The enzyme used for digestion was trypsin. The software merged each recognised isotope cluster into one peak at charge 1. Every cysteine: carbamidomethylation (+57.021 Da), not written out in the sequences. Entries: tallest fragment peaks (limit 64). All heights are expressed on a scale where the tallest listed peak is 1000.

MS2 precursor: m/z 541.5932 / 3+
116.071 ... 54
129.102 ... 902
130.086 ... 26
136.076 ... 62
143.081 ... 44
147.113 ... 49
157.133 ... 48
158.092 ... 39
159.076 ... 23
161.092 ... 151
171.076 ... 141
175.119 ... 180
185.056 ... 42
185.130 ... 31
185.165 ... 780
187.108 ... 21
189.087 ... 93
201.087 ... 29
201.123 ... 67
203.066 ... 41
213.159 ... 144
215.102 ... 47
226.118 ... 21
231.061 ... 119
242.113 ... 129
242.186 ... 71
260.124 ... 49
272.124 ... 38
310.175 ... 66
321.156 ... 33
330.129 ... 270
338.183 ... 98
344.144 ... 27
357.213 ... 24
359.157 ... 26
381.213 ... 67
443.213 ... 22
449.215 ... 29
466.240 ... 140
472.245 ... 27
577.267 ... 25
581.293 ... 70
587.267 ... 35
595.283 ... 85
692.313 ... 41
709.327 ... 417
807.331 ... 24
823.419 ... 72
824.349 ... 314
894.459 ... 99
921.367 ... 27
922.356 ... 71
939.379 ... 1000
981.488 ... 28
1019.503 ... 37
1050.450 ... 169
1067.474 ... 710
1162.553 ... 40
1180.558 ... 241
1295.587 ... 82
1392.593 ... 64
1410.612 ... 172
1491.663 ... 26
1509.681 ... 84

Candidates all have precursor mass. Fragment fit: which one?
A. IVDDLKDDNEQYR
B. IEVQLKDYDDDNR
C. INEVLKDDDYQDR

A, sequence IVDDLKDDNEQYR. Matches among the b and y ions: 14 for A, 3 for B and 2 for C.

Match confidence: 99%
Assignments:
| m/z | ion |
|---|---|
| 136.076 | imm. Y |
| 158.092 | y1-17 |
| 175.119 | y1 |
| 185.165 | a2 |
| 187.108 | int(VD-28) |
| 203.066 | int(DD-28) |
| 213.159 | b2 |
| 215.102 | int(VD) |
| 231.061 | int(DD) |
| 242.186 | int(LK) |
| 310.175 | b3-18 |
| 321.156 | y2-17 |
| 330.129 | int(VDD) |
| 338.183 | y2 |
| 344.144 | int(DDL) |
| 357.213 | int(DLK) |
| 359.157 | int(KDD) |
| 443.213 | b4 |
| 449.215 | y3-17 |
| 466.240 | y3 |
| 577.267 | y4-18 |
| 595.283 | y4 |
| 709.327 | y5 |
| 807.331 | y6-17 |
| 824.349 | y6 |
| 921.367 | y7-18 |
| 922.356 | y7-17 |
| 939.379 | y7 |
| 1050.450 | y8-17 |
| 1067.474 | y8 |
| 1162.553 | y9-18 |
| 1180.558 | y9 |
| 1295.587 | y10 |
| 1392.593 | y11-18 |
| 1410.612 | y11 |
| 1491.663 | y12-18 |
| 1509.681 | y12 |